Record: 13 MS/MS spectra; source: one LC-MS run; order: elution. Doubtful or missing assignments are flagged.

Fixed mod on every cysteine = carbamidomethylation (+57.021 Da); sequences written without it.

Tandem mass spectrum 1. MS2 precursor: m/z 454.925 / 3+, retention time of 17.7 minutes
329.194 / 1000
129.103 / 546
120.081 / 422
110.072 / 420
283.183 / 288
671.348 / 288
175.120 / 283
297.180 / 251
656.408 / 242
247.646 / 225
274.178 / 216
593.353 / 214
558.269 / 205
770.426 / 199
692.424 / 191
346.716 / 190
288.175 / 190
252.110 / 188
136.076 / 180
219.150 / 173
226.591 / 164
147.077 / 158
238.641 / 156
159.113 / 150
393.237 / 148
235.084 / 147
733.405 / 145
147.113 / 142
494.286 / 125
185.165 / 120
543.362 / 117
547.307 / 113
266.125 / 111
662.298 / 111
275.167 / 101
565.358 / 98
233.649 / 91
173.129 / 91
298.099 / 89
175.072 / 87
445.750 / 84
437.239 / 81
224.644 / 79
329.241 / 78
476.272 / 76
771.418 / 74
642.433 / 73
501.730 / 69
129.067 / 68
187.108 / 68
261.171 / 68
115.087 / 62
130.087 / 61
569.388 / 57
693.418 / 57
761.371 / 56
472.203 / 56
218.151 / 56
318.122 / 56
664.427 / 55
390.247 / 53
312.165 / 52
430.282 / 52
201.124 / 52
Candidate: RVHTVVLNDPGR
Confidence: 99%
Close rivals: n/a
Annotation: 329.194 y3, 120.081 b2-NH3 2+, 110.072 immonium H, 671.348 y6, 175.120 y1, 297.180 b5 2+, 247.646 b4 2+, 593.353 b5, 558.269 y5, 770.426 y7, 692.424 b6, 346.716 b6 2+, 288.175 b5-H2O 2+, 238.641 b4-H2O 2+, 393.237 b3, 494.286 b4, 565.358 a5, 173.129 internal-TV-CO, 476.272 b4-H2O, 664.427 a6, 312.165 y3-NH3, 201.124 internal-TV

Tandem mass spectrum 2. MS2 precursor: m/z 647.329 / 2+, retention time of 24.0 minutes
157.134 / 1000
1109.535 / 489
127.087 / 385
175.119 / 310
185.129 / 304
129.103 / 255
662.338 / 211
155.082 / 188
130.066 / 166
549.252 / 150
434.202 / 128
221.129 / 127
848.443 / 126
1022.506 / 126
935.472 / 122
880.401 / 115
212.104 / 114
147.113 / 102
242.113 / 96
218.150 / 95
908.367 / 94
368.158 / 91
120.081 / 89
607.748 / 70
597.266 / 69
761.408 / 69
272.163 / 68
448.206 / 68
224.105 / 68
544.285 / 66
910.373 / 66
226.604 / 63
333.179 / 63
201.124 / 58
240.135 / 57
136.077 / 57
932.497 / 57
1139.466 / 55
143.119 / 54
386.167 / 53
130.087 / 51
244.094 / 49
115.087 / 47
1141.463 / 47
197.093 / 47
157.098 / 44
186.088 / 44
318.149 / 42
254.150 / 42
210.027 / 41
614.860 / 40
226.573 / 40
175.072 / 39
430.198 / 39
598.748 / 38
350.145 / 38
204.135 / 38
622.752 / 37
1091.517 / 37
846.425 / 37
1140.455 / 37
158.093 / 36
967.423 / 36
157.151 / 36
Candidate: AISSSSVITDDAK
Confidence: 99%
Close rivals: n/a
Annotation: 157.134 a2, 1109.535 y11, 185.129 b2, 129.103 y1-H2O, 662.338 y6, 549.252 y5, 848.443 y8, 1022.506 y10, 935.472 y9, 147.113 y1, 218.150 y2, 761.408 y7, 272.163 b3, 448.206 y4, 333.179 y3, 201.124 y2-NH3, 130.087 y1-NH3, 254.150 b3-H2O, 175.072 internal-SS, 430.198 y4-H2O, 1091.517 y11-H2O

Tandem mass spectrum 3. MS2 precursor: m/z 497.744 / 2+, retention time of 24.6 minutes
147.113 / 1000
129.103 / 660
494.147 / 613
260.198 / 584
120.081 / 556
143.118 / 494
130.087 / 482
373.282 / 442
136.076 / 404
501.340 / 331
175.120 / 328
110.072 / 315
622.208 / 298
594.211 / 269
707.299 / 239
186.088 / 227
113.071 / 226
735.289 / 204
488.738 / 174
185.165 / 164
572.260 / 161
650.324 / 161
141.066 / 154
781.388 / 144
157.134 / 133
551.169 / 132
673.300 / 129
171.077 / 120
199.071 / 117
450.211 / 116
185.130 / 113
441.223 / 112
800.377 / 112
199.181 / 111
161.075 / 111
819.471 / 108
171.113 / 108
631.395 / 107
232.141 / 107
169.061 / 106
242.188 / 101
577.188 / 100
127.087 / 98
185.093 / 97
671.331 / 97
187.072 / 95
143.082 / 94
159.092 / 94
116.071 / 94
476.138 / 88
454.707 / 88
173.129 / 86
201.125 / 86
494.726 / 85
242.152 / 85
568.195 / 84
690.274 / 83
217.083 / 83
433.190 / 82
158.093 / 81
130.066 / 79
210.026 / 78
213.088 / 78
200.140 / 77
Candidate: DPEQGALLK, carrying an aluminium ion in place of three protons (+23.958 Da) at an undetermined site
Confidence: 90%
Close rivals: n/a
Annotation: 147.113 y1, 129.103 y1-H2O, 494.147 b4, 260.198 y2, 130.087 y1-NH3, 373.282 y3, 501.340 y5, 622.208 b6, 594.211 a6, 707.299 a7, 735.289 b7, 488.738 precursor-H2O 2+, 551.169 b5, 242.188 y2-H2O, 185.093 a2, 476.138 b4-H2O, 242.152 internal-GAL, 213.088 b2

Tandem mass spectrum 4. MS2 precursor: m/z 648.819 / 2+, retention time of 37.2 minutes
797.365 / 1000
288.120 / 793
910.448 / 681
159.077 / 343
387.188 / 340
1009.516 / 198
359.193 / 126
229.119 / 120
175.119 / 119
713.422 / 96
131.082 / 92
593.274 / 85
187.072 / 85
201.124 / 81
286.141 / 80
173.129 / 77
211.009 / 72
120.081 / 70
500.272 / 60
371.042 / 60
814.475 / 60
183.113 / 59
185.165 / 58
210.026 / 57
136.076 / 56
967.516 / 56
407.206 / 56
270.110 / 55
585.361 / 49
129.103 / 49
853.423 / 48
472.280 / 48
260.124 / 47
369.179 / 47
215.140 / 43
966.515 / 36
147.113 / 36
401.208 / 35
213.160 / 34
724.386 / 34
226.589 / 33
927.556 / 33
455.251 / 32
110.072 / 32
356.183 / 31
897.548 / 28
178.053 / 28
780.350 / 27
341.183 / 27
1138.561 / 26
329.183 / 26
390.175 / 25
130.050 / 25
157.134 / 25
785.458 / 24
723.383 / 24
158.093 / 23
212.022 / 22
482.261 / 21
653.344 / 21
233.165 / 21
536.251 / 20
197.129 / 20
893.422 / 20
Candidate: TGEVIFGGETMR
Confidence: 99%
Close rivals: n/a
Annotation: 797.365 y7, 288.120 b3, 910.448 y8, 159.077 b2, 387.188 b4, 1009.516 y9, 359.193 a4, 229.119 internal-EV, 175.119 y1, 131.082 a2, 593.274 y5, 187.072 internal-GE, 201.124 internal-EV-CO, 286.141 internal-GEV, 120.081 immonium F, 500.272 b5, 185.165 internal-VI-CO, 407.206 y3, 270.110 b3-H2O, 472.280 a5, 260.124 a3, 369.179 b4-H2O, 213.160 internal-VI, 1138.561 y10, 158.093 y1-NH3, 482.261 b5-H2O, 536.251 y4, 893.422 y8-NH3

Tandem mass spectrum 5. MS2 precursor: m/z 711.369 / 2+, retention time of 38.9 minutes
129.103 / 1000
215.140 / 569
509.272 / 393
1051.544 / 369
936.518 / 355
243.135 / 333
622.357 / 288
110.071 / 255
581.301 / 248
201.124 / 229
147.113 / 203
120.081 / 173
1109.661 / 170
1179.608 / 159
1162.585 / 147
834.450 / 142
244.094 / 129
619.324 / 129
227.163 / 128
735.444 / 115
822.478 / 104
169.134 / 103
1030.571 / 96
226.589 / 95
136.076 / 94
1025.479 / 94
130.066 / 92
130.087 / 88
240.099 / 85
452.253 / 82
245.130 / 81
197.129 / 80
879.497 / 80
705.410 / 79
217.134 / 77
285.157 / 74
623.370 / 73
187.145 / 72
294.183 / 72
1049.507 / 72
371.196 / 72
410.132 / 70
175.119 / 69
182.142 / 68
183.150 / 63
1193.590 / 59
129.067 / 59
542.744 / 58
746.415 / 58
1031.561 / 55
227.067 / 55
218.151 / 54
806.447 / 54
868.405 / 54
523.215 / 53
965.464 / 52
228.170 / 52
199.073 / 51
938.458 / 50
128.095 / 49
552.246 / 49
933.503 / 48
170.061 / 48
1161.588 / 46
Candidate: LEQN(deam)GGSIIGGTFK
Confidence: 99%
Close rivals: n/a
Annotation: 129.103 y1-H2O, 215.140 a2, 509.272 y5, 1051.544 y11, 936.518 y10, 243.135 b2, 622.357 y6, 581.301 y12-H2O 2+, 201.124 internal-SI, 147.113 y1, 120.081 immonium F, 1179.608 y12, 1162.585 y12-NH3, 244.094 internal-QN(deam), 735.444 y7, 822.478 y8, 130.087 y1-NH3, 452.253 y4, 879.497 y9, 294.183 y2, 371.196 b3, 1161.588 y12-H2O

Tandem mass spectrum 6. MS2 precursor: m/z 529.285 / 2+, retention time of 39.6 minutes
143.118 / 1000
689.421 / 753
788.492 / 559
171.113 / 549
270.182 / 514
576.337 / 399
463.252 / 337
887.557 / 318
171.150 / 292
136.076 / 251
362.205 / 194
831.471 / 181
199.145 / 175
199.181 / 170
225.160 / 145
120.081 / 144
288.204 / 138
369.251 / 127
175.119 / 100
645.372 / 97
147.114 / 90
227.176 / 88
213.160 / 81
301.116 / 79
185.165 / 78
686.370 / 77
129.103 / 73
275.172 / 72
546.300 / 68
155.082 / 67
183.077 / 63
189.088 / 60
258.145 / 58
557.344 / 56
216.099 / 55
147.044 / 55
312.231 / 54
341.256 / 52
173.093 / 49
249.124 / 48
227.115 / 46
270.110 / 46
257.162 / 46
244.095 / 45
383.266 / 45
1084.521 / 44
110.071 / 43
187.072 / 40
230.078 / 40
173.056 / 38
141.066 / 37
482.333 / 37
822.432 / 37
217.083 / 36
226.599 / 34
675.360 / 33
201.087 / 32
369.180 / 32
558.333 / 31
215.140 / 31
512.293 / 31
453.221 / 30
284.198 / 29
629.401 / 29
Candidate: DNAQLLDIR
Confidence: 30%
Close rivals: other (prob. 70%)
Annotation: 288.204 y2, 175.119 y1, 301.116 b3, 230.078 b2, 629.401 y5

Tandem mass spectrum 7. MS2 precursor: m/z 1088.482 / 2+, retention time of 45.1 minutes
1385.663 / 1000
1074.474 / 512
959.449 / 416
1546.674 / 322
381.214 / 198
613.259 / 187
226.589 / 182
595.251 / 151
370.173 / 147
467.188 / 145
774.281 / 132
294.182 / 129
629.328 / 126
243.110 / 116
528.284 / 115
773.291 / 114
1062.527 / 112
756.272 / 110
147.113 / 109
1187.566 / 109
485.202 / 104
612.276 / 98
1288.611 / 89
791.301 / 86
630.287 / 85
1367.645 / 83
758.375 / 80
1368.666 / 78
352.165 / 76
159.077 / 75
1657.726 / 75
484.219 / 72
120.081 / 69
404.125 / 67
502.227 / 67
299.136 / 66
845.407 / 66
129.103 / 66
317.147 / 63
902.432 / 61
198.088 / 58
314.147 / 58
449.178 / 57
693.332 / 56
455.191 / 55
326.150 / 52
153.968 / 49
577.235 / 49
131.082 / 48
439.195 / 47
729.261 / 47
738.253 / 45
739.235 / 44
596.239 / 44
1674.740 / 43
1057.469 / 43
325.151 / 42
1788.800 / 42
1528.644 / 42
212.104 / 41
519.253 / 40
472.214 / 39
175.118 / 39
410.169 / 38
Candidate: GTGTANQ(deam)CPTIDGGSETFSFK
Confidence: 80%
Close rivals: GTGTANQCPTIDGGSETFSFK picked at isotope +1 (prob. 15%)
A deamidated peptide is hard to tell from a heavier isotope of the unmodified one.
Annotation under the best match: 1385.663 y13, 1074.474 y10, 959.449 y9, 381.214 y3, 613.259 b7-H2O, 370.173 b5-H2O, 774.281 b8-NH3, 294.182 y2, 629.328 y5, 528.284 y4, 773.291 b8-H2O, 147.113 y1, 1187.566 y11, 485.202 b6-NH3, 1288.611 y12, 791.301 b8, 1367.645 y13-H2O, 758.375 y6, 159.077 b2, 484.219 b6-H2O, 120.081 immonium F, 404.125 internal-NQ(deam)C, 502.227 b6, 299.136 b4-H2O, 845.407 y7, 129.103 y1-H2O, 317.147 b4, 902.432 y8, 198.088 b3-H2O, 693.332 y13 2+, 131.082 a2, 1674.740 y15

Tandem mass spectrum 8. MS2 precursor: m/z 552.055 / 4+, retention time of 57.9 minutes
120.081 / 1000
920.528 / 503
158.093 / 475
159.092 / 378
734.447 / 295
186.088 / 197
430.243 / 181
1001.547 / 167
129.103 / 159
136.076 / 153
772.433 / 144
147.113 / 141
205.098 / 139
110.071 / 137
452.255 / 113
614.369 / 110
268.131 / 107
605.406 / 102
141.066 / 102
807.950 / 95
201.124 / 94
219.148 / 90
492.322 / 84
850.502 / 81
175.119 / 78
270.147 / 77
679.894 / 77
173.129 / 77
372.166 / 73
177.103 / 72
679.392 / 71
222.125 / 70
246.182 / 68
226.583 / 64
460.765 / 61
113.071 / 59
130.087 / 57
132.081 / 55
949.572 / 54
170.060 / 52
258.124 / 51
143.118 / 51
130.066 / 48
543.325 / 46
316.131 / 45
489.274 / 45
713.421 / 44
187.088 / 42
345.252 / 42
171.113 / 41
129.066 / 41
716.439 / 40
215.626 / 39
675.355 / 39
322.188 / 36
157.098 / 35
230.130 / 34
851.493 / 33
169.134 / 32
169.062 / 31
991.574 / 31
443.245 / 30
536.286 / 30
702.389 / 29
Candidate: FGVSSLAWTGHLVHVAIPASR
Confidence: 99%
Close rivals: n/a
Annotation: 120.081 immonium F, 158.093 y1-NH3, 159.092 immonium W, 430.243 y4, 129.103 internal-GV-CO, 772.433 y14 2+, 205.098 b2, 110.071 immonium H, 614.369 y6, 807.950 y15 2+, 201.124 internal-SL, 850.502 y8, 175.119 y1, 679.894 y13 2+ M+1, 173.129 internal-SL-CO, 177.103 a2, 679.392 y13 2+, 949.572 y9, 258.124 internal-AW, 143.118 internal-VA-CO, 543.325 y5, 187.088 b2-H2O, 171.113 internal-VA, 215.626 y4 2+, 157.098 internal-GV, 230.130 internal-AW-CO

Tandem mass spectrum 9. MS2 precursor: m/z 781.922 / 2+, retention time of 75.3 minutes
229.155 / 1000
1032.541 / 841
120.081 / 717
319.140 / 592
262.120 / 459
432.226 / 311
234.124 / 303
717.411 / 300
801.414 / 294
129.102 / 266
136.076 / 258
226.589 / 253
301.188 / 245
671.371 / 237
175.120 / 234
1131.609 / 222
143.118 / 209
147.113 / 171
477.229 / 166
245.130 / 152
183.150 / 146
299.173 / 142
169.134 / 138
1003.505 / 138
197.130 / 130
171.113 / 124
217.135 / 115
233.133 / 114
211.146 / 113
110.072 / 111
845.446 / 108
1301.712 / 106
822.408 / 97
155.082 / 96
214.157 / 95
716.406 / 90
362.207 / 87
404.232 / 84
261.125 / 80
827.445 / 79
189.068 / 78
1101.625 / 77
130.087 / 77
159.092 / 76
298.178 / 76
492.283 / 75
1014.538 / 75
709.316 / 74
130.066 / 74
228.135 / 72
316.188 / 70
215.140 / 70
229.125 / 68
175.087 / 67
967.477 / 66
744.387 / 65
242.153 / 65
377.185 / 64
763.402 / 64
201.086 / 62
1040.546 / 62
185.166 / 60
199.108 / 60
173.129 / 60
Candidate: NFGLVPLLTMN(deam)NTK
Confidence: 90%
Close rivals: NFGLVPLLTMNN(deam)TK (prob. 5%)
These differ only in where the modification sits.
Annotation under the best match: 1032.541 y9, 120.081 immonium F, 319.140 b3, 262.120 b2, 432.226 b4, 234.124 a2, 129.102 y1-H2O, 1131.609 y10, 147.113 y1, 477.229 y4, 1301.712 y12, 822.408 y7, 362.207 y3, 404.232 a4, 130.087 y1-NH3, 1014.538 y9-H2O, 709.316 y6

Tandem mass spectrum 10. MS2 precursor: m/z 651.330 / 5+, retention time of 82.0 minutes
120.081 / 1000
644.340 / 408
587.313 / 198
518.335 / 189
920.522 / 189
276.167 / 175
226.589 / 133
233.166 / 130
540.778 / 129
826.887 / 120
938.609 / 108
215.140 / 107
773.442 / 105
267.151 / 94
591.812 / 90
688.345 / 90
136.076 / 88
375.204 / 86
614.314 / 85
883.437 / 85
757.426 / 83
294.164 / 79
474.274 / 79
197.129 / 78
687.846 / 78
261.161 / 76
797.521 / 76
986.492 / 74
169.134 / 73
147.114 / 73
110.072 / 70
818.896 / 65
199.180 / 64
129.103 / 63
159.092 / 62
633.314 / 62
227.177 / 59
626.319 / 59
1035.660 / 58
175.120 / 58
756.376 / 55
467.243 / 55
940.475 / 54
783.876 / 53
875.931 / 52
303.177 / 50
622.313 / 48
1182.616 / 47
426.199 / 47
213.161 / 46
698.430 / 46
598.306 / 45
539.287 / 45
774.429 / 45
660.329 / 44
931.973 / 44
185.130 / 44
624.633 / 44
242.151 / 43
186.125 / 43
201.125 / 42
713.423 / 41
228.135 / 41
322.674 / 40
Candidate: SSPRGW(ox)FTFGHASFALLFFFGHIWHGAR
Confidence: 35%
Close rivals: other (prob. 65%)
Annotation: 120.081 immonium F, 540.778 y9 2+, 826.887 b15 2+, 688.345 y11 2+ M+1, 614.314 y10 2+, 883.437 b16 2+, 687.846 y11 2+, 110.072 immonium H, 159.092 immonium W, 626.319 y5, 175.120 y1, 467.243 y8 2+, 303.177 y3, 426.199 b11 3+, 660.329 internal-PRGW(ox)F

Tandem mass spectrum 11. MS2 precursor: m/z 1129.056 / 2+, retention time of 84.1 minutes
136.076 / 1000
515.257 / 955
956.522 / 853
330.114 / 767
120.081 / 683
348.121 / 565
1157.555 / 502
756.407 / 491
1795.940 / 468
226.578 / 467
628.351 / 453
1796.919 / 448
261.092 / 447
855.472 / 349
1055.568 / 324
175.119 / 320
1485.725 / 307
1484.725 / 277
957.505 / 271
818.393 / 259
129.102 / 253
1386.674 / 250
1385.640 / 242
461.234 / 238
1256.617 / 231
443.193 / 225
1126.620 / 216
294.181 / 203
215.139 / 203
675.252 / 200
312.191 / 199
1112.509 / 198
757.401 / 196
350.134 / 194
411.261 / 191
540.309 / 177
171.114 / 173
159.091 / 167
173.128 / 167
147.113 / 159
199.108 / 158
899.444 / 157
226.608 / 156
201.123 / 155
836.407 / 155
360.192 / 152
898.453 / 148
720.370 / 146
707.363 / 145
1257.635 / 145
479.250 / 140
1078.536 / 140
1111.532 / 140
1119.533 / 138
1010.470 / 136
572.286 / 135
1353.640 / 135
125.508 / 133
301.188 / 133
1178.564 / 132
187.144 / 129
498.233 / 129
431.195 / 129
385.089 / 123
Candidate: MESIPTIVEVSSSNMYDLLK picked at isotope +1
Confidence: 90%
Close rivals: n/a
Annotation: 136.076 immonium Y, 330.114 b3-H2O, 348.121 b3, 1157.555 y10, 1795.940 y16, 261.092 b2, 1485.725 y13 M+1, 1484.725 y13, 129.102 y1-H2O, 1385.640 y12, 1256.617 y11, 443.193 b4-H2O, 294.181 internal-IPT-H2O, 312.191 internal-IPT, 411.261 internal-PTIV, 147.113 y1, 898.453 y16 2+, 1119.533 precursor-H2O 2+

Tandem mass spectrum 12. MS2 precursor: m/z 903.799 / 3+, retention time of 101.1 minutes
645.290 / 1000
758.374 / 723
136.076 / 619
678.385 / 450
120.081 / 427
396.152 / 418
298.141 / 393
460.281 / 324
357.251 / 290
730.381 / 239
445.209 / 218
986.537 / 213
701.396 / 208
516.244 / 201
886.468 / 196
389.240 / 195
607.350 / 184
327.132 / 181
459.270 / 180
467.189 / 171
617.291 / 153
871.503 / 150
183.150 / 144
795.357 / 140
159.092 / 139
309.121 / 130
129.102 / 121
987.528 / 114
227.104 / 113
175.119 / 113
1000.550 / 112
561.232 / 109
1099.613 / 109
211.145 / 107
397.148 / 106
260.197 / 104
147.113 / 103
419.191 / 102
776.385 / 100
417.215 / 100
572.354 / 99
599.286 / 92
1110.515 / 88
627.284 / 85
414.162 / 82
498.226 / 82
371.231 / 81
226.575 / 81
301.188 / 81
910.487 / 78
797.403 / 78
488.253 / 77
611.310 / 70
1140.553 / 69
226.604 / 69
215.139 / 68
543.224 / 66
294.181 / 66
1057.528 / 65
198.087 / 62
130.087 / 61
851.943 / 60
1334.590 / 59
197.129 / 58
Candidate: FPGGGTMFPQGADAYIEELASVIPIK picked at isotope +1
Confidence: 60%
Close rivals: other (prob. 40%)
Annotation: 136.076 immonium Y, 120.081 immonium F, 357.251 y3, 795.357 b8, 129.102 y1-H2O, 260.197 y2, 147.113 y1, 130.087 y1-NH3, 1334.590 b14

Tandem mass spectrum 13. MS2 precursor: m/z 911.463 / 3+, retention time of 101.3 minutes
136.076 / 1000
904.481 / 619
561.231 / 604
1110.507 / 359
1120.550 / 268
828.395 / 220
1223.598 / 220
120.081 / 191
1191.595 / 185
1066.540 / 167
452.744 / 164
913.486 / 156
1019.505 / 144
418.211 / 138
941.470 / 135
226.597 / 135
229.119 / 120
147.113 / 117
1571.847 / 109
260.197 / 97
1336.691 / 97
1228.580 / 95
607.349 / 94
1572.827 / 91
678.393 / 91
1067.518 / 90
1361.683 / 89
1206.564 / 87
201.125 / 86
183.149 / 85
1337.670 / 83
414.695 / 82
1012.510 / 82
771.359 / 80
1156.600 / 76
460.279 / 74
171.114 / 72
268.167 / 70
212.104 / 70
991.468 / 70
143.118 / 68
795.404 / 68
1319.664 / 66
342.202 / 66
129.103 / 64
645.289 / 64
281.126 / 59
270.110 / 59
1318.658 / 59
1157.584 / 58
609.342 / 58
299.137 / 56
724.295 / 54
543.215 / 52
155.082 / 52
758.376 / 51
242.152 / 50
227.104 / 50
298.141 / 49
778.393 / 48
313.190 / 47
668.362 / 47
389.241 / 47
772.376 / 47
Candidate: unknown

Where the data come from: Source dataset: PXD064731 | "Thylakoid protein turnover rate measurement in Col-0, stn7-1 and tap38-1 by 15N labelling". The sample was obtained from Arabidopsis thaliana. Protease for the digest: trypsin. Which instrument and fragmentation? Orbitrap Exploris 240 and HCD.